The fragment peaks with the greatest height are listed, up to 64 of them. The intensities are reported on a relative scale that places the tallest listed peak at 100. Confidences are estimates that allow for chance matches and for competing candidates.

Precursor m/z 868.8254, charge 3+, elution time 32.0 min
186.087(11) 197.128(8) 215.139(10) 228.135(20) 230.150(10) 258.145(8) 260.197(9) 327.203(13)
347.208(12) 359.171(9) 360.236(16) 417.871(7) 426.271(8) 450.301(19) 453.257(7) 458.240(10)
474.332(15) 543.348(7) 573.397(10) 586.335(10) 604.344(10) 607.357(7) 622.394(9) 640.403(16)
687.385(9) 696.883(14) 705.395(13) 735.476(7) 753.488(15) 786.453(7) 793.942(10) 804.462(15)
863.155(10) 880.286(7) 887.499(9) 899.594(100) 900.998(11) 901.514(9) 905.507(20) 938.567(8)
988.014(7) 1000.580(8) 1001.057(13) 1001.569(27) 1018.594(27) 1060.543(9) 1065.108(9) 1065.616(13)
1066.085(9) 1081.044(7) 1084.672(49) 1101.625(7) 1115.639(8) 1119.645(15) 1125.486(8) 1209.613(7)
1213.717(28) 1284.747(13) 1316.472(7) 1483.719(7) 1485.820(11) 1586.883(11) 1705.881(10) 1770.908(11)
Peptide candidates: {"VGAFTKTVTITSNAEGQPTKVLTIK": "99%"}
Modifications: none
Calculated mass: 2603.4534 Da
Precursor mass error: +0.4 ppm
Bonds covered: 16 of 24
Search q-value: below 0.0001
Protein: DUF1573 domain-containing protein (Fjoh_1722, A5FJ62)
Protein positions: 111-135
Species: Flavobacterium johnsoniae
Fragment matches:
* 186.087 = int NA
* 197.128 = int TI-H2O
* 215.139 = int TI
* 228.135 = b3
* 230.150 = int TK
* 260.197 = y2
* 327.203 = int PTK
* 426.271 = int PTKV
* 450.301 = y8^2
* 453.257 = b9^2
* 458.240 = b5-H2O
* 474.332 = y4
* 573.397 = y5
* 586.335 = b6-H2O
* 604.344 = b6
* 607.357 = y11^2
* 640.403 = int PTKVLT
* 687.385 = b7-H2O
* 705.395 = b7
* 786.453 = b8-H2O
* 793.942 = y15^2
* 804.462 = b8
* 863.155 = precursor-NH3^3
* 887.499 = b9-H2O
* 899.594 = y8
* 900.998 = y17^2
* 905.507 = b9
* 1000.580 = b10-H2O
* 1001.057 = y19^2
* 1001.569 = b10-NH3
* 1018.594 = b10
* 1065.108 = y20^2
* 1065.616 = y20^2 iso1
* 1066.085 = b21^2
* 1084.672 = y10
* 1101.625 = b11-H2O
* 1115.639 = y21^2
* 1119.645 = b11
* 1213.717 = y11
* 1284.747 = y12
* 1485.820 = y14
* 1586.883 = y15
* 1705.881 = b17

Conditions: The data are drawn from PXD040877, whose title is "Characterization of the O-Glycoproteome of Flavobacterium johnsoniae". The biological source of the sample is Flavobacterium johnsoniae UW101. Proteolysis: trypsin. Mass spectrometer: Orbitrap Fusion Lumos.